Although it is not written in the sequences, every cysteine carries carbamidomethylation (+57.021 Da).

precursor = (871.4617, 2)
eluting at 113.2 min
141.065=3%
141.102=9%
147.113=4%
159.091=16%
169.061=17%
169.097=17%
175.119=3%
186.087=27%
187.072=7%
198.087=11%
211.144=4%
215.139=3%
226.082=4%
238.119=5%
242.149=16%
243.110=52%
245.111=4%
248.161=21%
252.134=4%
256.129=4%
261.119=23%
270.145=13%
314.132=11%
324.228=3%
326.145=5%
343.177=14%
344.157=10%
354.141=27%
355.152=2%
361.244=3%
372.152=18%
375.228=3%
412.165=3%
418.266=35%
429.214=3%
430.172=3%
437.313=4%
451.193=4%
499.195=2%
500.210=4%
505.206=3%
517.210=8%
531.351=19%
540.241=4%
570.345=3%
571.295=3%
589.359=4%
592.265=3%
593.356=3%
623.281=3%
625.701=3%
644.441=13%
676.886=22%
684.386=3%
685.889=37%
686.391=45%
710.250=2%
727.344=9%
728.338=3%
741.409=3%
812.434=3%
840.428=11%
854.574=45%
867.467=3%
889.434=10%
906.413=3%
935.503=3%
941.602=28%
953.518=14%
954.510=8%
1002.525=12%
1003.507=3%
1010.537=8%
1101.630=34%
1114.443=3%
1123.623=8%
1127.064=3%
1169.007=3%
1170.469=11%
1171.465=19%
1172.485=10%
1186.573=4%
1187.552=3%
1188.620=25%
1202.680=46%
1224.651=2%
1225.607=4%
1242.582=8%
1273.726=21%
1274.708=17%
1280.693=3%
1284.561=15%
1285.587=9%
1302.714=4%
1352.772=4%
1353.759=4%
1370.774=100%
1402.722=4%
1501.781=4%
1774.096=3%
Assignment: EGGQPATCSPLLLGITK
Certainty: near certain, 99%
Chemical formula: C75H128N20O25S | Calculated mass: 1740.9080 Da | Backbone bonds with an ion: 12 of 16 | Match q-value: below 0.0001 | Organism: Bdellovibrio bacteriovorus | Residues whose order the peaks leave open: E1-G2, G3-Q4, P10-L12
Assignments: y1 at 147.113, y2 at 248.161, y3 at 361.244, y4 at 418.266, y5 at 531.351, y8 at 854.574, y9 at 941.602, y10 at 1101.630, y11 at 1202.680, y12 at 1273.726, y13 at 1370.774, y13 2+ at 685.889, b2 at 187.072, b4 at 372.152, b6 at 540.241, y13-H2O at 1352.772, y13-H2O 2+ at 676.886, y14-NH3 2+ at 741.409, b2-H2O at 169.061, b3-H2O at 226.082, b4-H2O at 354.141, b5-H2O at 451.193, b7-H2O at 623.281, a4 at 344.157, internal PA-CO at 141.102, internal PA at 169.097, internal GQ at 186.087, internal PL at 211.144, internal IT at 215.139, internal GGQ at 243.110, internal PAT-H2O at 252.134, internal PAT at 270.145, internal PLL at 324.228, internal PATC at 430.172, internal PLLL at 437.313, internal PATCS at 517.210, y13 2+ M+1 at 686.391

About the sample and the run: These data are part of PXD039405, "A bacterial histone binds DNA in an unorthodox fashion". Sample details: organism: Bdellovibrio bacteriovorus; material: cells; extract: whole cell extract; method: Q Exactive, HCD, 120 min gradient. Proteins were subjected to digestion with trypsin. Fragmented by HCD.